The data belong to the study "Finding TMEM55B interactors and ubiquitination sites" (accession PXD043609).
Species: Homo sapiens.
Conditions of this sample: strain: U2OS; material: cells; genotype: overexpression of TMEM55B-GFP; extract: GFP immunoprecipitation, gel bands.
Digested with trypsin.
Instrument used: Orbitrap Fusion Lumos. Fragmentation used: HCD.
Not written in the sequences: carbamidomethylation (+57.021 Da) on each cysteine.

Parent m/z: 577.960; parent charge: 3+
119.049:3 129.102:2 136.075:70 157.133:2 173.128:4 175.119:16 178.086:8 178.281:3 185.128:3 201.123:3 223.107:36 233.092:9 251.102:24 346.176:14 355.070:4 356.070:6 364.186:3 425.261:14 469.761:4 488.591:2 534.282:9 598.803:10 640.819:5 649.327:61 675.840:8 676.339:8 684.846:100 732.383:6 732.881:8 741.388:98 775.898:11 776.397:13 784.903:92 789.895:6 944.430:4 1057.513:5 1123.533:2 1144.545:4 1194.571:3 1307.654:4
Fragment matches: {"y1 +R": 175.119, "y3 +LH": 425.261, "y7++": 469.761, "y8++ +E": 534.282, "y9++ +E": 598.803, "y10++ +T": 649.327, "y11++ +A": 684.846, "y12++ +L": 741.388, "y13++ +S": 784.903, "b2 +YS": 251.102, "b3 +L": 364.186, "y10-NH3++": 640.819, "y11-H2O++": 675.840, "y11-NH3++": 676.339, "y12-H2O++": 732.383, "y12-NH3++": 732.881, "y13-H2O++": 775.898, "y13-NH3++": 776.397, "b2-H2O": 233.092, "b3-H2O": 346.176, "a2": 223.107, "int. LA-CO": 157.133, "int. SL-CO": 173.128, "int. LA": 185.128, "int. SL": 201.123, "imm Y": 136.075}
Peptide candidates:
  YSLATEEIERDLHR	almost certain
Modifications: none | Molecular formula: C74H118N22O26 | Theoretical neutral mass: 1730.8588 Da | Protein match: TBC1 domain family member 9B (TBC1D9B, Q66K14) | Residues: 546-559 | Protein's organism: Homo sapiens | Precursor neutral mass: 1730.858 Da | Order not fixed by the main ion series: I8-D11, L12-H13